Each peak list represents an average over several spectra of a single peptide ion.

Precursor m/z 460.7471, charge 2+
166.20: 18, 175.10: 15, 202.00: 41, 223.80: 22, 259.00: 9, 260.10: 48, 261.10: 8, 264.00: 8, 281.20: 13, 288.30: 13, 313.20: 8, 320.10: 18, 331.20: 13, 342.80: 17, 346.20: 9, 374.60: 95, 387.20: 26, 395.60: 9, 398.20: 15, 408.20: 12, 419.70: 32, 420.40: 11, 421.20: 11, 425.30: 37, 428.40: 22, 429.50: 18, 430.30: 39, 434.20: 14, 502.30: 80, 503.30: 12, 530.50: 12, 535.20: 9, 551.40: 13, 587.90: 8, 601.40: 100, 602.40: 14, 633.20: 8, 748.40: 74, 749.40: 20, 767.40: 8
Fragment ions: y1 175.10, y2 288.30, y3 387.20, y4 502.30, y5 601.40, y6 748.40, y6(2+) 374.60, y7(2+) 425.30, b3 320.10, b6 633.20, y4 isotope 503.30, y5 isotope 602.40, y6 isotope 749.40
Peptide call: ATM(ox)VDVLR 99%
Monoisotopic mass: 919.4797 Da
Intensity explained: 53%
From protein: Phosphomannomutase (pmm1, Q9UTJ2)

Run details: The sample analysed here came from Schizosaccharomyces pombe. Fragmentation technique: CID. Fragments were measured at unit resolution, so match them within 0.5 m/z.